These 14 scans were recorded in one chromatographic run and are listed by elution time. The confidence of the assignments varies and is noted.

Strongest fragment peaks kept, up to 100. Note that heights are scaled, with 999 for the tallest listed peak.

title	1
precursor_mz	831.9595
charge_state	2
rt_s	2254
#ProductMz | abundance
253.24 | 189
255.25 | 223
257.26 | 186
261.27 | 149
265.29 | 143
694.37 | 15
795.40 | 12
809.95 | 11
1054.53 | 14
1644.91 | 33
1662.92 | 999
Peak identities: b_4 694.37 | b_5 +T 795.40 | b_8 +STA 1054.53 | precursor 1662.92
Top candidate: (+304.21)-SQSSTSTAGTK(+304.21)
How sure: fairly confident, 90%
Runners-up: nothing close
Mods: a TMTpro tag on the N-terminus and a TMTpro tag on K11
Theoretical neutral mass: 1661.9081 Da
Mass error: -2.2 ppm
Species: Cricetulus griseus

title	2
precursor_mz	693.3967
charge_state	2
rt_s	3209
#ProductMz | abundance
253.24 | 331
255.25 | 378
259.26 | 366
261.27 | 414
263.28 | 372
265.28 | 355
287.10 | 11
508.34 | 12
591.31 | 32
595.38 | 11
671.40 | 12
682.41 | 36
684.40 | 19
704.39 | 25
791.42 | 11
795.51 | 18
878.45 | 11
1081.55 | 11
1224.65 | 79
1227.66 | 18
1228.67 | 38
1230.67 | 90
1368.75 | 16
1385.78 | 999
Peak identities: y_2 +GK(+304.21) 508.34 | y_3 +S 595.38 | y_4 +S 682.41 | b_3 +(+304.21)-GND 591.31 | b_4 +I 704.39 | b_5 +S 791.42 | b_6 +S 878.45 | precursor-H2O++ 684.40 | precursor 1385.78
Top candidate: (+304.21)-GNDISSGK(+304.21)
How sure: fairly confident, 90%
Runners-up: nothing close
Mods: a TMTpro tag on the N-terminus and a TMTpro tag on K8
Theoretical neutral mass: 1384.7807 Da
Mass error: -1.4 ppm

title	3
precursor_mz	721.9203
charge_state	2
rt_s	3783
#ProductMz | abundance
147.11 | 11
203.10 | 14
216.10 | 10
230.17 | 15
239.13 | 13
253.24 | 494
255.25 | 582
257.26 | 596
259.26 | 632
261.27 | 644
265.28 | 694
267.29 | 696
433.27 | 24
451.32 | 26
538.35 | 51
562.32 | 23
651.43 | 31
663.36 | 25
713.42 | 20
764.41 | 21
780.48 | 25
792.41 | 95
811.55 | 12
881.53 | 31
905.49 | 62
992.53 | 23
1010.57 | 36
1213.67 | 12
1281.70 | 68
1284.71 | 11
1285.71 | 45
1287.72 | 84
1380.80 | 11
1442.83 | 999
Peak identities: y_1 +K(+304.21) 451.32 | y_2 +S 538.35 | y_3 +I 651.43 | y_4 +E 780.48 | y_5 +T 881.53 | y_6 +E 1010.57 | b_1 +(+304.21)-Q 433.27 | b_2 +E 562.32 | b_3 +T 663.36 | b_4 +E 792.41 | b_5 +I 905.49 | b_6 +S 992.53 | a_4 764.41 | precursor-NH3++ 713.42 | precursor 1442.83
Top candidate: (+304.21)-QETEISK(+304.21)
How sure: fairly confident, 90%
Runners-up: nothing close
Mods: a TMTpro tag on the N-terminus and a TMTpro tag on K7
Theoretical neutral mass: 1441.8274 Da
Mass error: -0.9 ppm

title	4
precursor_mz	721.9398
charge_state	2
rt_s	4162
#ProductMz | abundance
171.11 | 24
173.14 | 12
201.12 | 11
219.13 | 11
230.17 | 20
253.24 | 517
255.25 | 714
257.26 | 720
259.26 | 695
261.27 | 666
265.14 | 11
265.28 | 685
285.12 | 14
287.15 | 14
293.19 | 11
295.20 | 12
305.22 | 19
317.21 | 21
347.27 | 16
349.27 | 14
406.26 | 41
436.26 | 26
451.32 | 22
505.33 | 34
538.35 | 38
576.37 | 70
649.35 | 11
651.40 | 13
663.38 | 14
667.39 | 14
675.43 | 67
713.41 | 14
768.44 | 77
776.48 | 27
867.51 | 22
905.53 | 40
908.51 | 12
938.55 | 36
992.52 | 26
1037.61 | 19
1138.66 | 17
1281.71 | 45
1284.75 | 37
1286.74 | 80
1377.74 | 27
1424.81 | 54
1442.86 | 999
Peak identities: y_1 +K(+304.21) 451.32 | y_2 +S 538.35 | y_3 +E 667.39 | y_4 +T 768.44 | y_5 +V 867.51 | y_6 +A 938.55 | y_7 +V 1037.61 | b_1 +(+304.21)-T 406.26 | b_2 +V 505.33 | b_3 +A 576.37 | b_4 +V 675.43 | b_5 +T 776.48 | b_6 +E 905.53 | precursor 1442.86
Top candidate: (+304.21)-TVAVTESK(+304.21)
How sure: fairly confident, 90%
Runners-up: nothing close
Mods: a TMTpro tag on the N-terminus and a TMTpro tag on K8
Theoretical neutral mass: 1441.8637 Da
Mass error: +0.9 ppm

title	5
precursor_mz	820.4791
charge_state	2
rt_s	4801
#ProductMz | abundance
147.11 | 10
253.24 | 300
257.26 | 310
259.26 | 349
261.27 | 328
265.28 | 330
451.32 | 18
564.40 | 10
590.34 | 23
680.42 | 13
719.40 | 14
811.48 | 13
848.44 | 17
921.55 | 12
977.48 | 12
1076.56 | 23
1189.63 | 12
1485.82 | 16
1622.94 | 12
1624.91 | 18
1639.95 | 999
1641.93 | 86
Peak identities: y_1 +K(+304.21) 451.32 | y_2 +L 564.40 | y_5 +EEV 921.55 | b_5 719.40 | b_6 +E 848.44 | b_7 +E 977.48 | b_8 +V 1076.56 | b_9 +L 1189.63 | precursor-H2O++ 811.48 | precursor 1639.95
Top candidate: (+304.21)-GTQGAEEVLK(+304.21)
How sure: fairly confident, 90%
Runners-up: nothing close
Mods: a TMTpro tag on the N-terminus and a TMTpro tag on K10
Theoretical neutral mass: 1638.9438 Da
Mass error: -0.1 ppm
Species: Cricetulus griseus

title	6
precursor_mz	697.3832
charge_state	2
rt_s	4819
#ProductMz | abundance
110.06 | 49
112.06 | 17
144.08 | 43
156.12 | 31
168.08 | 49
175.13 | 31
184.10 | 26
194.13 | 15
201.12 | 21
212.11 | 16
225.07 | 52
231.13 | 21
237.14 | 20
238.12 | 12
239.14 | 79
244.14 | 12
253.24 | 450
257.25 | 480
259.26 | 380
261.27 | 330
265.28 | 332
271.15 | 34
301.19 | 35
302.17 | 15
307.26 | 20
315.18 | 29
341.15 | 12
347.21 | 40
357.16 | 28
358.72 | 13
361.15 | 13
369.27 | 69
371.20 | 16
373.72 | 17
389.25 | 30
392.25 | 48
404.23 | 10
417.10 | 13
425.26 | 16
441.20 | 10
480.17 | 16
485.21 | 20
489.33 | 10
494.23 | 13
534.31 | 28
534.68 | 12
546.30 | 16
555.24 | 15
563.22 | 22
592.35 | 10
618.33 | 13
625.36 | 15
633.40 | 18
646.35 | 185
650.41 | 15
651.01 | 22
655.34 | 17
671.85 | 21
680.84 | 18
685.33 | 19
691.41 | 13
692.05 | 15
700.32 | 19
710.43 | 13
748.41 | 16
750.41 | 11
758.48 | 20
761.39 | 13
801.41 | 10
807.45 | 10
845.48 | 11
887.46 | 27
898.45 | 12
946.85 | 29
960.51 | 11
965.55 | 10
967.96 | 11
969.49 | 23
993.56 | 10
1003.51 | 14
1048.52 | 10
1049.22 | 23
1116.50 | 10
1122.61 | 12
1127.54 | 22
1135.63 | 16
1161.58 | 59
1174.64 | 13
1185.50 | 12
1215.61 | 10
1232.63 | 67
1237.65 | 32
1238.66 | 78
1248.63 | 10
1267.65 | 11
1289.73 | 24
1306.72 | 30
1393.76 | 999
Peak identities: y_3 +QTR 404.23 | y_5 +LE 646.35 | y_6 +D 761.39 | b_1 +(+304.21)-S 392.25 | b_3 +LQ 633.40 | b_4 +D 748.41
Top candidate: (+304.21)-SLQDLEQTR
How sure: fairly confident, 90%
Runners-up: nothing close
Mods: a TMTpro tag on the N-terminus
Theoretical neutral mass: 1392.7533 Da
Mass error: -1.1 ppm
Species: Cricetulus griseus

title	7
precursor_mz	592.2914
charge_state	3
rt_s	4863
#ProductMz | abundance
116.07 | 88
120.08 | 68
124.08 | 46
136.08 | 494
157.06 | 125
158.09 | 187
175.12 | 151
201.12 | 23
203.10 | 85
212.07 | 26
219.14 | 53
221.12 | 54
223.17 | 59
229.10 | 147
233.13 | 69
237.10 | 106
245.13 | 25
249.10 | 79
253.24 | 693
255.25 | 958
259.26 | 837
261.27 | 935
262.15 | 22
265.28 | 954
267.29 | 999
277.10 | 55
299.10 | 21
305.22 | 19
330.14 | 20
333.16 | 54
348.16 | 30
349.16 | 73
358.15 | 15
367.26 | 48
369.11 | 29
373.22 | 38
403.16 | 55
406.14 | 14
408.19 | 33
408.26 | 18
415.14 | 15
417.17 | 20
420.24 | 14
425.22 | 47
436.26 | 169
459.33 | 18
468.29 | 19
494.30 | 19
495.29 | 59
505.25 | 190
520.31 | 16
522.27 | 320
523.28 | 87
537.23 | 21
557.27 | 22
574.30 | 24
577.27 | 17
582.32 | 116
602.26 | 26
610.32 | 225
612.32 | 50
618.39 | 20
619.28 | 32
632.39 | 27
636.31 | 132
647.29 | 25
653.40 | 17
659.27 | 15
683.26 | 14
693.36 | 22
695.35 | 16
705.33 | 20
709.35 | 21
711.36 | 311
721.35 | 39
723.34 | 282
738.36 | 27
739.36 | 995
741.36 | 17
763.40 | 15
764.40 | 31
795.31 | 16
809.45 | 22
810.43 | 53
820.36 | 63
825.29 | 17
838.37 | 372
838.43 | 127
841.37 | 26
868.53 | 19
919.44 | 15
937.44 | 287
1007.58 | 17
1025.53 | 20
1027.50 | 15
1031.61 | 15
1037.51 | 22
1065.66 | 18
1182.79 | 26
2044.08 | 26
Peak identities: y_1 +R 175.12 | y_2 +S 262.15 | y_3 +Y 425.22 | y_4 +P 522.27 | y_5 +N 636.31 | y_6 +S 723.34 | y_7 +D 838.37 | y_8 +V 937.44 | b_1 +(+304.21)-M 436.26 | b_2 +S 523.28 | b_3 +S 610.32 | b_4 +E 739.36 | b_5 +V 838.43 | y_1-NH3 158.09 | y_2-NH3 245.13 | y_3-NH3 408.19 | y_4-NH3 505.25 | y_5-NH3 619.28 | y_6-H2O 705.33 | y_7-H2O 820.36 | b_4-H2O 721.35 | a_1 408.26 | a_2 495.29 | a_3 582.32 | a_4 711.36 | a_5 810.43 | internal PYS-H2O 330.14 | internal PYS 348.16 | immonium Y 136.08 | cleaved tag 305.22
Top candidate: (+304.21)-MSSEVVDSNPYSR
How sure: confident, 99%
Runners-up: nothing close
Mods: a TMTpro tag on the N-terminus
Theoretical neutral mass: 1773.8528 Da
Mass error: -0.2 ppm
Species: Cricetulus griseus

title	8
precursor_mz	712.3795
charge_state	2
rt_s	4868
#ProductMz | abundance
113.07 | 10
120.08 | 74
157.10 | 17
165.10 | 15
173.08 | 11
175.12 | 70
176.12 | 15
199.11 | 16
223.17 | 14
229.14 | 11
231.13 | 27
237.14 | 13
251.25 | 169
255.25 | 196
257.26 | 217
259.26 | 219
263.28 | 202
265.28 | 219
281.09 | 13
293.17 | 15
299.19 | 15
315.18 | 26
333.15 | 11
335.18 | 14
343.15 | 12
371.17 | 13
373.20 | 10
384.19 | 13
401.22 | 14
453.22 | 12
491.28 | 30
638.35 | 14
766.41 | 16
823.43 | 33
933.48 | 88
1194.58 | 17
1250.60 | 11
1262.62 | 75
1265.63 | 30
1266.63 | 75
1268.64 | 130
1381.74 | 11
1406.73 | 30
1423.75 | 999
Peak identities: y_1 +R 175.12 | y_3 +PE 401.22 | y_8 933.48 | b_2 +(+304.21)-AD 491.28 | b_3 +F 638.35 | b_4 +Q 766.41 | b_5 +G 823.43 | y_3-NH3 384.19 | precursor 1423.75 | immonium F 120.08
Top candidate: (+304.21)-ADFQGISPER
How sure: fairly confident, 90%
Runners-up: nothing close
Mods: a TMTpro tag on the N-terminus
Theoretical neutral mass: 1422.7428 Da
Mass error: +1.2 ppm
Species: Cricetulus griseus

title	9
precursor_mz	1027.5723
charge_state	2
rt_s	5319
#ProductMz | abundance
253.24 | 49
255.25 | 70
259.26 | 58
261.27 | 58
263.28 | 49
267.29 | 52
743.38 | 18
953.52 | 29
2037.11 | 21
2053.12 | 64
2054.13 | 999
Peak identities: y_7 743.38 | y_9 +PI 953.52 | precursor 2054.13
Top candidate: (+304.21)-QEQIQAVPIPNSQAAR
How sure: tentative, 60%
Runners-up: nothing close

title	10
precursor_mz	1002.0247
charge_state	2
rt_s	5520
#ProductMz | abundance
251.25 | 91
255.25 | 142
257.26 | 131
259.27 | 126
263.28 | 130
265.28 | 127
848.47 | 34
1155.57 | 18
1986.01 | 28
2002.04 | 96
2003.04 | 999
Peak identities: y_5 848.47 | b_7 1155.57 | precursor 2003.04
Top candidate: (+304.21)-EIYENMAPGENK(+304.21)
How sure: tentative, 60%
Runners-up: nothing close

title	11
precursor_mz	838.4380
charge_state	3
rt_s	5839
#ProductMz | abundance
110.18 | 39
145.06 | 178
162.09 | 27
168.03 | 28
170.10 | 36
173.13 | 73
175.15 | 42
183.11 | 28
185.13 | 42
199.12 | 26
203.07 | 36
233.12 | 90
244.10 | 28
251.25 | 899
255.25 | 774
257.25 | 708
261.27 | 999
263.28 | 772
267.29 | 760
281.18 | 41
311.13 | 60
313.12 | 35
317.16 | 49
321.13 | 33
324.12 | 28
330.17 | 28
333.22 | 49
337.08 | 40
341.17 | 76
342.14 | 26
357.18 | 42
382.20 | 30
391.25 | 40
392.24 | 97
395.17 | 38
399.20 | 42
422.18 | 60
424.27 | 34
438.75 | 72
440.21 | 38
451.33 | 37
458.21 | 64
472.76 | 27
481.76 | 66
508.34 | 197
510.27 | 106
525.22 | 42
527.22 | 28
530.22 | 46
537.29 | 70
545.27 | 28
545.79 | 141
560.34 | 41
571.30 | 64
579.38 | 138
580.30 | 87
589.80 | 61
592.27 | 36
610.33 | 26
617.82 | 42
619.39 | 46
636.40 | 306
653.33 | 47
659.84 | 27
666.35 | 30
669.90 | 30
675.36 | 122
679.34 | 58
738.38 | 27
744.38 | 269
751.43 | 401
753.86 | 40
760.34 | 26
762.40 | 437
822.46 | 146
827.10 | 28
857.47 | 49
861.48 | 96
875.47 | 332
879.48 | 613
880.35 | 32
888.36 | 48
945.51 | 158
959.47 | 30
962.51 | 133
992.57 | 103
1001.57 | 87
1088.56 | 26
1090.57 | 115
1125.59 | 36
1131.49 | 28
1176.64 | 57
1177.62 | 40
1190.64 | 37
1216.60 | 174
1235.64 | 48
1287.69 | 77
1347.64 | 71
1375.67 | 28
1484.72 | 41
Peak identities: y_2 +GK(+304.21) 508.34 | y_3 +A 579.38 | y_4 +G 636.40 | y_5 +D 751.43 | y_6 +A 822.46 | y_7 +G 879.48 | y_8 +L 992.57 | b_1 +(+304.21)-S 392.24 | b_3 +PA 560.34 | b_4 +D 675.36 | b_5 +S 762.40 | b_6 +L 875.47 | b_7 +S 962.51 | b_9 +GA 1090.57 | y_7-H2O 861.48 | y_10-H2O 1190.64 | y_12-H2O++ 659.84 | b_5-H2O 744.38 | b_6-H2O 857.47 | b_11-H2O 1216.60
Top candidate: (+304.21)-SPADSLSGASGASELGADGAGK(+304.21)
How sure: confident, 99%
Runners-up: nothing close
Mods: a TMTpro tag on the N-terminus and a TMTpro tag on K22
Theoretical neutral mass: 2512.2902 Da
Mass error: +0.8 ppm

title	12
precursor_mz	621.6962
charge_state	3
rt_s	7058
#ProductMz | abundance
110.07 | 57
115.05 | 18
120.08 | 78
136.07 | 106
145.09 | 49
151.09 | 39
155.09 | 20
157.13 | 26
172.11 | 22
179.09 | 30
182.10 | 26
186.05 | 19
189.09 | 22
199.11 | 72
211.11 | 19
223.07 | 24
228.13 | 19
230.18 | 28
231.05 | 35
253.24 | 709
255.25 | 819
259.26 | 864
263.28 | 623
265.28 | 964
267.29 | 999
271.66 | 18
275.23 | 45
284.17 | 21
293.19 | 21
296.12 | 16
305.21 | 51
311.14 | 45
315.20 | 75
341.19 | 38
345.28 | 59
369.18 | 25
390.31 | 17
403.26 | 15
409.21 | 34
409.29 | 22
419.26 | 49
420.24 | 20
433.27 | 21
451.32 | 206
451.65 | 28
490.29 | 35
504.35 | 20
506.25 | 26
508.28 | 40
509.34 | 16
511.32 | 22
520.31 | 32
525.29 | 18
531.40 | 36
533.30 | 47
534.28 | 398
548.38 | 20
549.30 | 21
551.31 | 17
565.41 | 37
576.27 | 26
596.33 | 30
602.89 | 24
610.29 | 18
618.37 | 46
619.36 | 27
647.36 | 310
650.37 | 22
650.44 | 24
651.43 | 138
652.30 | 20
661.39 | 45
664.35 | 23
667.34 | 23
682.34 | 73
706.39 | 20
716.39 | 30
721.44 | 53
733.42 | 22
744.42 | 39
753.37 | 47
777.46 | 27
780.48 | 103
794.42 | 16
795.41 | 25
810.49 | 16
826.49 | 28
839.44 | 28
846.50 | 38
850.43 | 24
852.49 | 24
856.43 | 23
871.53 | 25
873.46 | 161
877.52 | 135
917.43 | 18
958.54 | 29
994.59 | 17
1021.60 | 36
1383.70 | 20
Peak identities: y_1 +K(+304.21) 451.32 | y_3 +SI 651.43 | y_4 +E 780.48 | y_5 +P 877.52 | b_1 +(+304.21)-N 419.26 | b_2 +D 534.28 | b_3 +I 647.36 | b_4 +P 744.42 | b_5 +E 873.46 | b_5-NH3 856.43 | a_3 619.36 | cleaved tag 305.21
Top candidate: (+304.21)-NDIPEIPESIK(+304.21)
How sure: confident, 99%
Runners-up: nothing close
Mods: a TMTpro tag on the N-terminus and a TMTpro tag on K11
Theoretical neutral mass: 1862.0646 Da
Mass error: +1.2 ppm

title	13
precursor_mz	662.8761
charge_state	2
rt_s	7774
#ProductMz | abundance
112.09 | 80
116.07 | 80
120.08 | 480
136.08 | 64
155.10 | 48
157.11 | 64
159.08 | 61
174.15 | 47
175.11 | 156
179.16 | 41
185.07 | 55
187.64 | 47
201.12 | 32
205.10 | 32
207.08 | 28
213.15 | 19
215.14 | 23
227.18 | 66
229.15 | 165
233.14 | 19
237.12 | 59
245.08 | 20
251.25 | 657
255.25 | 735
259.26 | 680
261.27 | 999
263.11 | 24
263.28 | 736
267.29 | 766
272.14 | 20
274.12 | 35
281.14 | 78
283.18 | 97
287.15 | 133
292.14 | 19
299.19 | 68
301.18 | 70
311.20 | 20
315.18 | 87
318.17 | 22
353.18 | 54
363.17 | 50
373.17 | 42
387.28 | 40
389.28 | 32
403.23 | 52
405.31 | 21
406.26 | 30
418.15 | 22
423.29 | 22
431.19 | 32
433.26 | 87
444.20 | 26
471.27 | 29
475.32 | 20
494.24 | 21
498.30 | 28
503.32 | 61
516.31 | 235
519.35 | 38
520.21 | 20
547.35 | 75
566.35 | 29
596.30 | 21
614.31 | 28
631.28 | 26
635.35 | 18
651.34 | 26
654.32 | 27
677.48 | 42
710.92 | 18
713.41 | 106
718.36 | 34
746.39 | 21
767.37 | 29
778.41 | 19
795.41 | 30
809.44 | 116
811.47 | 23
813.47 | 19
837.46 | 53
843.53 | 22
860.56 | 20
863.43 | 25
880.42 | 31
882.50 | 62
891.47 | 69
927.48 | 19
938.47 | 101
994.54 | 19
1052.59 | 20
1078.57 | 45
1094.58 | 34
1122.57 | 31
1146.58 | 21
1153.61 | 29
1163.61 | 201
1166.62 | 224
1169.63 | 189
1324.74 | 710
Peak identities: y_3 +LVR 387.28 | y_4 +E 516.31 | y_6 +FD 778.41 | b_2 +(+304.21)-EL 547.35 | b_4 +FD 809.44 | b_5 +E 938.47 | y_1-H2O 157.11 | y_4-H2O 498.30 | y_5-NH3 614.31 | a_1 406.26 | a_2 519.35 | precursor 1324.74 | immonium R-NH3 112.09 | immonium F 120.08
Top candidate: (+304.21)-ELFDELVR
How sure: leaning, 75%
Runners-up: nothing close

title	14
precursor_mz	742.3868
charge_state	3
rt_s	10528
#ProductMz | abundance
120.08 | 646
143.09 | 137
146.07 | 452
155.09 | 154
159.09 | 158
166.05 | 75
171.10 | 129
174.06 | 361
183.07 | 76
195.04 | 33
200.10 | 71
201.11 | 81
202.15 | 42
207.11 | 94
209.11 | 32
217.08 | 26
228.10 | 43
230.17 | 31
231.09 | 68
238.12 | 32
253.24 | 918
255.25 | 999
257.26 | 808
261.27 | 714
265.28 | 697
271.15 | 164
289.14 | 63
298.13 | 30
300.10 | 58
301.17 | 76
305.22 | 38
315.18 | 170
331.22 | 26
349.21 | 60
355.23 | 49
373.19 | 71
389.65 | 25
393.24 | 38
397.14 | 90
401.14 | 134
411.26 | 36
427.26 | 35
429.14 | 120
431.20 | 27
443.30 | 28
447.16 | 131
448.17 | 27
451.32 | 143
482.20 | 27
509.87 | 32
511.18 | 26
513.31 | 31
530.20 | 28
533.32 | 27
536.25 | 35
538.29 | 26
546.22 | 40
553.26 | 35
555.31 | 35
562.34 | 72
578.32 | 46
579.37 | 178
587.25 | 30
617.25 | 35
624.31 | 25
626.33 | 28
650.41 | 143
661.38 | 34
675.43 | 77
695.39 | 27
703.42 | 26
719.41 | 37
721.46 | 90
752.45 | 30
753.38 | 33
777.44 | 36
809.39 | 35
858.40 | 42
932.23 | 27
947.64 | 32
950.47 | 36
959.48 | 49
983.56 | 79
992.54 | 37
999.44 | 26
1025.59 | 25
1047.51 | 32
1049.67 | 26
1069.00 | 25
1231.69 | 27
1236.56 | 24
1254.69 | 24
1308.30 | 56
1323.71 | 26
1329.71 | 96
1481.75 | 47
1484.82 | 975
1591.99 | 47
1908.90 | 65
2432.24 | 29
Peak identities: y_1 +K(+304.21) 451.32 | y_2 +Q 579.37 | y_3 +A 650.41 | y_4 +A 721.46 | y_6 +DF 983.56 | y_9 +EAA 1254.69 | b_1 +(+42.01)-M 174.06 | b_4 +GSE 447.16 | b_5 +V 546.22 | b_6 +A 617.25 | b_8 +QL 858.40 | y_2-NH3 562.34 | b_3-H2O 300.10 | b_4-H2O 429.14 | a_1 146.07 | immonium F 120.08
Top candidate: (+42.01)-MGSEVAQLLEAADFAAQK(+304.21)
How sure: confident, 99%
Runners-up: nothing close
Mods: acetylation on the N-terminus and a TMTpro tag on K18
Theoretical neutral mass: 2224.1370 Da
Mass error: +0.7 ppm
Species: Cricetulus griseus

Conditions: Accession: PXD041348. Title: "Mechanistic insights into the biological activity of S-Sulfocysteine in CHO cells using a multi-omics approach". Organism(s): Cricetulus griseus. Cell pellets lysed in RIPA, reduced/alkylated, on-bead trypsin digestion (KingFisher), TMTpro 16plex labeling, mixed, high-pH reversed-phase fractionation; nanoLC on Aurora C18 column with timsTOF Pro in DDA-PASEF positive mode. Recorded for this sample: run type: fraction series; strain: CHO-K1 GS; material: cells; extract: tryptic peptides, high pH reversed-phase fraction; fraction: fraction 2. Protein digestion was performed with trypsin. Instrument | timsTOF Pro.